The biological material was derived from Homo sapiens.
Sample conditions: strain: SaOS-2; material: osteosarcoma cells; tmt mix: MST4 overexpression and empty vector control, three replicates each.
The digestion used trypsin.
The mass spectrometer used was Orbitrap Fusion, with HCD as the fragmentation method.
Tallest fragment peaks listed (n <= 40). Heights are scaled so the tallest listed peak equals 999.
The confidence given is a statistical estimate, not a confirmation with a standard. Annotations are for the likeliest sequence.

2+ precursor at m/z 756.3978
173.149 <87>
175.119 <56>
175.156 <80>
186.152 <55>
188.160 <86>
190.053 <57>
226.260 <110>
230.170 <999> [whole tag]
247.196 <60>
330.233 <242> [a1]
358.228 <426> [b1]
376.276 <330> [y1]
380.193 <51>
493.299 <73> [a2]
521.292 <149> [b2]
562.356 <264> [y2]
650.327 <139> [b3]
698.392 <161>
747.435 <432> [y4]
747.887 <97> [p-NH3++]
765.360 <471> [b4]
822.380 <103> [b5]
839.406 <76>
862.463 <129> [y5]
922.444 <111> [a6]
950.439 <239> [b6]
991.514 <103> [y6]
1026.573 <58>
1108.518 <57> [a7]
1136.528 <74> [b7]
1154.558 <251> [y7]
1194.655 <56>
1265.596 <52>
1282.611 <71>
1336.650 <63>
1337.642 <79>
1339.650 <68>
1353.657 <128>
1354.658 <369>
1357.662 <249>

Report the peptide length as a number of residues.
The peptide has 8 residues.

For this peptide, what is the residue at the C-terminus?
Lysine, written K.

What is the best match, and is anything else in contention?
1. (+229.16)-QYEDGQWK(+229.16) (prob. 0.99)

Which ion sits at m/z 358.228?
The ion at m/z 358.228 is b1, corresponding to the first residue (Q), charge 1+.

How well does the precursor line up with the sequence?
Compared with the calculated m/z (756.3984), the error amounts to -0.8 ppm.

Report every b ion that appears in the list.
b1, b2, b3, b4, b5, b6 and b7.

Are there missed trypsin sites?
No missed sites.